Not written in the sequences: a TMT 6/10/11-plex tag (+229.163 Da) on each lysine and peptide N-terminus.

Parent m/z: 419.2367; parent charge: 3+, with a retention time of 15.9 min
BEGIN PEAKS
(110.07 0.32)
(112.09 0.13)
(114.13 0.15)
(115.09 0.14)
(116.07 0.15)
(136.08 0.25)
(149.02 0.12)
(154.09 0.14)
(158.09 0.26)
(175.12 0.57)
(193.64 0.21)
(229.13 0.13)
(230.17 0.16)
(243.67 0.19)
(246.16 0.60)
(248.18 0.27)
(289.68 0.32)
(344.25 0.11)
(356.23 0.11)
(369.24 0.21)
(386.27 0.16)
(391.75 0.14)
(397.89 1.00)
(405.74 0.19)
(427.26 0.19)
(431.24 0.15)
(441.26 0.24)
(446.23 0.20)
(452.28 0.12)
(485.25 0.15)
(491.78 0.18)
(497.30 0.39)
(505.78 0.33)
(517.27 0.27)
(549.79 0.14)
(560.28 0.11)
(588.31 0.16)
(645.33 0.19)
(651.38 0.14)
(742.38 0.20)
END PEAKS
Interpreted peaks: 112.09 R-NH3 immonium, 158.09 y_1-NH3, 175.12 y_1, 193.64 b_1^2, 229.13 y_2-NH3, 230.17 cleaved tag, 246.16 y_2, 386.27 b_1, 405.74 b_6^2, 441.26 b_7^2, 446.23 y_4, 497.30 b_2-NH3, 505.78 b_8^2, 517.27 y_5, 588.31 y_6, 645.33 y_7, 651.38 b_4-NH3, 742.38 y_8
Hits:
#1 RQPGAAAEAR [0.99]
Modifications: only the fixed ones | Theoretical neutral mass: 1254.6996 Da | Error: -9.0 ppm | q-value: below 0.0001 | Protein: Transmembrane protein 38B (TMEM38B, F7BD42) | Species: Equus caballus | Observed mass: 1254.688 Da | Residues whose order the peaks leave open: none

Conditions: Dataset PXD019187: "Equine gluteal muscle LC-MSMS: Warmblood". organism=Equus caballus. Conditions of this sample: strain: Warmblood; material: gluteus medius muscle; mixed groups: myofibrillar myopathy and control horses in one TMT10 set; extract: RIPA buffer protein extract, tryptic peptides. Enzyme used for proteolysis: trypsin. Instrument | Q Exactive HF.